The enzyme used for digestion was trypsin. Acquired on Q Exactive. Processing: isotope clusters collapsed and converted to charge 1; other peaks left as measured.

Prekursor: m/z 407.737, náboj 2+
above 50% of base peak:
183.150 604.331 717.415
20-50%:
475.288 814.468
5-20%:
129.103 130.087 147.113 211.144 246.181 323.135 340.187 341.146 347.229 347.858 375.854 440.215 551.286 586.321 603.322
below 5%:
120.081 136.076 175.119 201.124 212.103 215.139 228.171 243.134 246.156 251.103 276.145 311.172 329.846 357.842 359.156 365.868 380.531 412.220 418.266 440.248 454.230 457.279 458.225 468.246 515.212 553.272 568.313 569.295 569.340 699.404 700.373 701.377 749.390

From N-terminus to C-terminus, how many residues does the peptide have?
The peptide is 8 residues long.

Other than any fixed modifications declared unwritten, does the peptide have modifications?
No, nothing to report.

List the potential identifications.
PIEGATVK
Reliability: 0.99

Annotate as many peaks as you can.
- y1-H2O, 129.103
- y1-NH3, 130.087
- y1, 147.113
- a2, 183.150
- y4-NH3^2, 201.124
- b2, 211.144
- int(IE-CO), 215.139
- y2-H2O, 228.171
- int(IE), 243.134
- y2, 246.181
- b3, 340.187
- y3, 347.229
- int(EGAT), 359.156
- y4, 418.266
- a5, 440.248
- y5-H2O, 457.279
- b5, 468.246
- y5, 475.288
- b6-H2O, 551.286
- b6, 569.295
- y6-H2O, 586.321
- y6, 604.331
- y7-H2O, 699.404
- y7, 717.415
- p, 814.468

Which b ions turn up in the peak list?
b2, b3, b5 and b6.

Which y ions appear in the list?
y1, y2, y3, y4, y5, y6 and y7.

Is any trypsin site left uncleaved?
None.